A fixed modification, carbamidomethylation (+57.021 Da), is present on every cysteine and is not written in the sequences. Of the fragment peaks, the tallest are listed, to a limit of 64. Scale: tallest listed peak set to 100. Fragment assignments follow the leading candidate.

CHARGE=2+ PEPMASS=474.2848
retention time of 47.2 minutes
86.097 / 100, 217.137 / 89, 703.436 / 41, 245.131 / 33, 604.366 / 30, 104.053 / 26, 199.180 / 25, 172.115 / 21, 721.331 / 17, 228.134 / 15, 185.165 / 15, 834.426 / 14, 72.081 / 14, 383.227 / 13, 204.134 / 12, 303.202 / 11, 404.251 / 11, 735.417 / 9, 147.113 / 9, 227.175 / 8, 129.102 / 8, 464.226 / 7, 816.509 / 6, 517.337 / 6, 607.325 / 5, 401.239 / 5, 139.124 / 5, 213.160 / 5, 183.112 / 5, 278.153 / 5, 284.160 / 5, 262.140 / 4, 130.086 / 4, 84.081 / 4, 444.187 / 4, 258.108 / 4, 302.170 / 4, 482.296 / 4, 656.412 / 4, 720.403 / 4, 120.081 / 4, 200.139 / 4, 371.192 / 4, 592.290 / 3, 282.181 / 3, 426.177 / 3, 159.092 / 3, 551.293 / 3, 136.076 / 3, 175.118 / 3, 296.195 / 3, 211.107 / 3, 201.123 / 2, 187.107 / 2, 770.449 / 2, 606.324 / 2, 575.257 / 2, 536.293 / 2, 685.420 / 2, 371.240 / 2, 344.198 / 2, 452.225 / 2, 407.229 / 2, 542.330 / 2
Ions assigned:
| m/z | ion |
|---|---|
| 147.113 | y1 +K |
| 204.134 | y2 +G |
| 303.202 | y3 +V |
| 404.251 | y4 +T |
| 517.337 | y5 +L |
| 604.366 | y6 +S |
| 703.436 | y7 +V |
| 816.509 | y8 +L |
| 245.131 | b2 +ML |
| 344.198 | b3 +V |
| 129.102 | y1-H2O |
| 130.086 | y1-NH3 |
| 187.107 | y2-NH3 |
| 685.420 | y7-H2O |
| 217.137 | a2 |
| 183.112 | int SL-H2O |
| 185.165 | int LV-CO |
| 201.123 | int SL |
| 213.160 | int LV |
| 284.160 | int SLT-H2O |
| 302.170 | int SLT |
| 401.239 | int VSLT |
| 72.081 | V immonium |
| 84.081 | K-NH3 immonium |
| 86.097 | L/I immonium |
| 104.053 | M immonium |
Putative IDs:
* MLVSLTVGK (0.99)
Molecular formula: C42H78N10O12S; Monoisotopic mass: 946.5521 Da; Error: +3.1 ppm; Intensity explained: 67%; Cleavages seen: 8 of 8; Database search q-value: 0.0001; Protein match: Chitin biosynthesis protein CHS5 (SMACR_05204, A0A8S8ZQU9); Taxon: Sordaria macrospora; Observed mass: 946.555 Da

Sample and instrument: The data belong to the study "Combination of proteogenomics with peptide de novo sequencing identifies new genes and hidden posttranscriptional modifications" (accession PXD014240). Sample source (organism): Sordaria macrospora. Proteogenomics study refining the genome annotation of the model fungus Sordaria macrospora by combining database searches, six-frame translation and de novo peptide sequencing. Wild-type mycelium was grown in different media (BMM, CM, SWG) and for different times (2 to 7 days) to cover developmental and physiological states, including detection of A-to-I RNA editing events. The sample: strain: R19027 (wild type); genotype: wild type; genome: PRJNA391581; material: mycelium; time: 7 days; medium: BMM liquid medium; method: trypsin digestion, pH 8. The proteins had been digested by trypsin.